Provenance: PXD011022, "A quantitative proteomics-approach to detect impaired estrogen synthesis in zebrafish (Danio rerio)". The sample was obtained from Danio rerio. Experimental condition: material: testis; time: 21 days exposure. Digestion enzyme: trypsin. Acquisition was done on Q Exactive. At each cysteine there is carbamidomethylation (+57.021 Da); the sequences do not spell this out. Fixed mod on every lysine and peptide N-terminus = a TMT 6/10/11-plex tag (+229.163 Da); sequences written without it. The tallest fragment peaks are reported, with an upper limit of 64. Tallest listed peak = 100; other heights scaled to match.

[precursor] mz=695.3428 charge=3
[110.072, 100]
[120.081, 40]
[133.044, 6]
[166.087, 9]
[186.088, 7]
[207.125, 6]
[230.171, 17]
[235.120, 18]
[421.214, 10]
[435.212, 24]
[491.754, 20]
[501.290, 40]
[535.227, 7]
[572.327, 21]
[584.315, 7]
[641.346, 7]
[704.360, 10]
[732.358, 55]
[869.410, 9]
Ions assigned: 166.087 y1; 501.290 b3; 572.327 b4; 732.358 b5; 869.410 b6; 435.212 b6++; 491.754 b7++; 704.360 a5; 186.088 int. NA; 207.125 int. PH-CO; 235.120 int. PH; 535.227 int. PHNAD; 110.072 imm. H; 120.081 imm. F; 133.044 imm. C(cam); 230.171 tag ion
Potential peptides:
- GVDACHLLAPHNADFAF (90%)
Modifications: only the fixed ones | Elemental formula: C91[13C]4H139N24[15N]O26S | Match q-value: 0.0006 | Termini: one end was not made by the enzyme | Residues whose order the peaks leave open: G1-D3, L8-A16